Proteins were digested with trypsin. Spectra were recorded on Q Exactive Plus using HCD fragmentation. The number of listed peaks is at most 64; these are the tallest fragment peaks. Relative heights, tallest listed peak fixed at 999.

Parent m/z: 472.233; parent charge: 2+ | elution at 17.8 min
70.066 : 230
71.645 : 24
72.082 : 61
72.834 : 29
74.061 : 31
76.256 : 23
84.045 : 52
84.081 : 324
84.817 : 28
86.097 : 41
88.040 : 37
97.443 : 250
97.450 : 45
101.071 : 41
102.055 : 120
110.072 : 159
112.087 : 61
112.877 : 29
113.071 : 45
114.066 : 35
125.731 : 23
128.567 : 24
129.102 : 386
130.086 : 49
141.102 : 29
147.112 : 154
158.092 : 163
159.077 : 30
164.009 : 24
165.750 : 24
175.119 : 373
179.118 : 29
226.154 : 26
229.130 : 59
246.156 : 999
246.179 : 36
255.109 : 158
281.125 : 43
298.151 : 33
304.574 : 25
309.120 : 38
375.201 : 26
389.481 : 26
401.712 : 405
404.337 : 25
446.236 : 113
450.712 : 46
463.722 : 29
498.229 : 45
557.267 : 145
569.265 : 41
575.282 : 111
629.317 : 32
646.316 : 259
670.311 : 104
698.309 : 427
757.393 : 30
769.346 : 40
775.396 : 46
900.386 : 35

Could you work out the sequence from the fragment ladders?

Precursor m/z 472.233 at 2+ works out to 942.451 Da neutral mass.

y series, read from the C-terminus, beginning at water plus a proton (19.018):
y1 175.119: +156.101 = R
y2 246.156: +71.037 = A
y3 375.201: +129.045 = E
y4 446.236: +71.035 = A
y5 575.282: +129.046 = E
y6 646.316: +71.034 = A
How far from the last y ion to MH+? 297.14 = a stretch of undetermined residues

The b series is read from the N-terminus and starts from a proton (1.007):
b 298.151: +297.144 = a stretch of undetermined residues
b 498.229: +200.078 = a gap that may be A + E (this step gives no order)
b 569.265: +71.036 = A
b 698.309: +129.044 = E
b 769.346: +71.037 = A
Last b ion to whole peptide (MH+, less water): 156.10 = R

What the steps support is <297.144>AEAEAR; they leave the rest open.

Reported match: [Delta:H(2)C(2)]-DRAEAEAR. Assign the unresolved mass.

297.144 Da is [Delta:H(2)C(2)]-DR, whose residues add up to 297.144.
The peptide's calculated mass is 942.452 Da.

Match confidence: 85%
Marked peaks:
| m/z | ion |
|---|---|
| 246.16 | y(2) |
| 698.31 | b(6) |
| 401.71 | y(7)++ |
| 175.12 | y(1) |
| 646.32 | y(6) |
| 158.09 | y(1)-NH3 |
| 557.27 | y(5)-H2O |
| 102.06 | immonium E |
| 446.24 | y(4) |
| 575.28 | y(5) |
| 670.31 | a(6) |
| 112.09 | immonium R-NH3 |
| 229.13 | y(2)-NH3 |
| 84.05 | immonium E-H2O |
| 498.23 | b(4) |
| 281.13 | b(2)-NH3 |
| 569.27 | b(5) |
| 769.35 | b(7) |
| 88.04 | immonium D |
| 298.15 | b(2) |
| 463.72 | p-NH3++ |
| 375.20 | y(3) |